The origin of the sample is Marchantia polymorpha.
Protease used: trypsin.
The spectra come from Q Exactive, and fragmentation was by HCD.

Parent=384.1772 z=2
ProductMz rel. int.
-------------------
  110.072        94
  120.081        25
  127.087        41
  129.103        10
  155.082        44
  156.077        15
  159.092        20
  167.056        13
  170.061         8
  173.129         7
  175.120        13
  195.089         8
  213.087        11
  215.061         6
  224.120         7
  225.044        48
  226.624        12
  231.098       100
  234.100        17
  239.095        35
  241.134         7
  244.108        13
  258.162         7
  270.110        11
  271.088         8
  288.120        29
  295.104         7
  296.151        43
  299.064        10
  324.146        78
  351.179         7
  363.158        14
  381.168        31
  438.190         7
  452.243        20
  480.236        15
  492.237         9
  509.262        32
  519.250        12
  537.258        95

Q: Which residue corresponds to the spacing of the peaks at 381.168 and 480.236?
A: The residue matching the gap of 99.068 is valine (V), residue mass 99.068.

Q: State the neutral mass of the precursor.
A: Neutral mass = 2 × (m/z − 1.00728) = 766.340 Da.

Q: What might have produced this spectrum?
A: HWGVGPD 90%

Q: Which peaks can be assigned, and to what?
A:
imm(H)	110.072
int. GP-CO	127.087
int. GP	155.082
imm(W)	159.092
y2-H2O	213.087
y2	231.098
int. WG	244.108
y3-H2O	270.110
y3	288.120
a2	296.151
b2	324.146
b3-H2O	363.158
b3	381.168
a4	452.243
b4	480.236
a5	509.262
b5-H2O	519.250
b5	537.258